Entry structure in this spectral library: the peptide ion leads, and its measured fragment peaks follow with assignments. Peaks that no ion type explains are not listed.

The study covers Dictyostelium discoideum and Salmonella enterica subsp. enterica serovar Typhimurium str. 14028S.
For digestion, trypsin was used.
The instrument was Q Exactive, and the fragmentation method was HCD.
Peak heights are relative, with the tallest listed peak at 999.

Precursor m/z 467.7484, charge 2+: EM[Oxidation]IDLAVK
102.055 92 a1
129.102 388 y1-H2O
130.086 402 y1-NH3
147.112 764 y1
213.086 142 b2-CH4SO
228.169 60 y2-H2O
246.180 377 y2
259.074 999 b2-H2O
277.083 87 b2
300.154 328 internal DLA
317.217 380 y3
342.201 143 internal IDL
372.157 96 b3-H2O
399.222 166 internal DLAV
413.238 180 internal IDLA
430.300 387 y4
435.748 60 precursor-CH4SO 2+
487.184 334 b4-H2O
545.327 749 y5
600.266 52 b5-H2O
625.314 41 b6-CH4SO
658.411 935 y6
Confidence: 0.99

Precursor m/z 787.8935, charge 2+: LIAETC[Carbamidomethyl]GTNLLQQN
101.071 206 imm. Q
133.042 142 imm. C(cam)
133.061 831 y1
199.180 697 a2
227.174 151 b2
243.107 944 y2-H2O
244.091 999 y2-NH3
261.118 815 y2
298.212 173 b3
370.206 137 internal LQQ
371.165 653 y3-H2O
372.150 246 y3-NH3
389.176 242 y3
942.421 169 b9-H2O
960.434 242 b9
1073.518 515 b10
Confidence: 0.99

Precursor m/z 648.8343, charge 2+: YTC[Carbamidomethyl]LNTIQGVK
101.071 85 imm. Q
129.102 316 y1-H2O
130.086 178 y1-NH3
133.043 514 imm. C(cam)
136.075 999 imm. Y
147.112 348 y1
215.138 210 internal TI
237.122 502 a2
262.086 82 internal TC[Carbamidomethyl]
265.117 261 b2
303.201 219 y3
407.136 239 b3-H2O
414.233 61 y4-NH3
431.258 232 y4
489.211 61 internal TC[Carbamidomethyl]LN
544.340 168 y5
645.392 150 y6
741.419 276 y7-H2O
759.434 553 y7
872.517 419 y8
1032.540 528 y9
1133.584 95 y10
Confidence: 0.99